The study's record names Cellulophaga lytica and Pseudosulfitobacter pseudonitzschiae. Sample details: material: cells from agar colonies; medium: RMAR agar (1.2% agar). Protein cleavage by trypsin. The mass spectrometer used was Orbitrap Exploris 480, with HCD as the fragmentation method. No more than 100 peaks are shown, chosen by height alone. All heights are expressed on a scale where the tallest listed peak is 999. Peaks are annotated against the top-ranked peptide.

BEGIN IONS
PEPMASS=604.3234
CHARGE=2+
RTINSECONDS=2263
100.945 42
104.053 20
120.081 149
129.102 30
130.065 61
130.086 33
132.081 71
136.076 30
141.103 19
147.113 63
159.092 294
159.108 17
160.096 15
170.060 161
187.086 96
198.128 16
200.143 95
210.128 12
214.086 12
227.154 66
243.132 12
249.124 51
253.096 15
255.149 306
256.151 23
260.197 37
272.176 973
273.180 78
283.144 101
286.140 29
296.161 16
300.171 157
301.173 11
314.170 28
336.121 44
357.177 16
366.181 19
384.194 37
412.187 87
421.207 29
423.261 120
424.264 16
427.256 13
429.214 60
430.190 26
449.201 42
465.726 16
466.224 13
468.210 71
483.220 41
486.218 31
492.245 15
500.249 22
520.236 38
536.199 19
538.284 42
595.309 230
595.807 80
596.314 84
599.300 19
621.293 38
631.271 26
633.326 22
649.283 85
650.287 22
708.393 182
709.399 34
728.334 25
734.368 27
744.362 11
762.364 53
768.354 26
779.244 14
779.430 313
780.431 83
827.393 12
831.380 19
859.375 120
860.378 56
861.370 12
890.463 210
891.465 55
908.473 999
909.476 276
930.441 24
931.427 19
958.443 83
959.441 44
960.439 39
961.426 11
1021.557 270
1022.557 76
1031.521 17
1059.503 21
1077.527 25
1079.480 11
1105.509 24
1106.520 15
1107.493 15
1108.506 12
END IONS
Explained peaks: 908.47 -> y8 | 272.18 -> a2 | 779.43 -> y7 | 159.09 -> Imm-W | 909.48 -> y8 isotope | 1021.56 -> y9 | 595.31 -> y5 | 890.46 -> y8-H2O | 708.39 -> y6 | 300.17 -> b2 | 423.26 -> y3 | 596.31 -> y5 isotope | 780.43 -> y7 isotope | 273.18 -> a2 isotope | 1022.56 -> y9 isotope | 147.11 -> y1 | 429.21 -> b3 | 891.47 -> y8-H2O isotope | 336.12 -> int GDY | 538.28 -> y4 | 449.20 -> int LGDY | 260.20 -> y2 | 709.40 -> y6 isotope | 130.09 -> y1-NH3 | 129.10 -> y1-H2O | 136.08 -> Imm-Y | 286.14 -> int LGD | 314.17 -> int IEA | 930.44 -> b8-H2O | 500.25 -> b4 | 296.16 -> int IEA-H2O | 357.18 -> int ALGD | 424.26 -> y3 isotope | 160.10 -> Imm-W isotope | 427.26 -> int IEAL | 243.13 -> int IE | 301.17 -> b2 isotope
Leading candidate: WIEALGDYIK, 0.99
Chemical formula: C58H86N12O16
Calculated mass: 1206.6285 Da
Mass error: +3.1 ppm
Explained intensity: 64%
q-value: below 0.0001
From protein: Two component transcriptional regulator, LytTR family (Celly_0312, F0RHN8)
Protein positions: 149-158
Measured neutral mass: 1206.632 Da
Order taken from the database: none